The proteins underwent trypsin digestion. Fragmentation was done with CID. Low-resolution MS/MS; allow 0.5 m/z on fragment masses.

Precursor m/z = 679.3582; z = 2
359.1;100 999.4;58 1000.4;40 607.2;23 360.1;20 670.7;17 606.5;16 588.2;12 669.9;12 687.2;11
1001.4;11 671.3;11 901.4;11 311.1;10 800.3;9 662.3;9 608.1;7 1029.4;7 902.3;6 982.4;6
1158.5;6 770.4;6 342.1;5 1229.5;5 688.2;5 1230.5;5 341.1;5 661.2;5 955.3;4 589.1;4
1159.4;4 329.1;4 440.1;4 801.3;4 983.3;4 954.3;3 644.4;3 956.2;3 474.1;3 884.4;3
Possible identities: {"KAEQTLVNDPSR": "very high"}
Chemical formula: C56H96N18O21
Matched intensity: 79%
Cleavages seen: 9 of 11
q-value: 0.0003
Residues whose order the peaks leave open: P10-R12
Ion assignments: 311.1 is b3-H2O | 329.1 is b3 | 341.1 is y3-H2O | 342.1 is y3-NH3 | 359.1 is y3 | 360.1 is y3 iso1 | 440.1 is b4-NH3 | 474.1 is y4 | 588.2 is y5 | 589.1 is y5 iso1 | 606.5 is y11-H2O^2+ | 671.3 is b6 | 687.2 is y6 | 688.2 is y6 iso1 | 770.4 is b7 | 800.3 is y7 | 801.3 is y7 iso1 | 901.4 is y8 | 902.3 is y8 iso1 | 982.4 is b9-NH3 | 983.3 is b9-NH3 iso1 | 999.4 is b9 | 1000.4 is b9 iso1 | 1029.4 is y9 | 1158.5 is y10 | 1159.4 is y10 iso1 | 1229.5 is y11 | 1230.5 is y11 iso1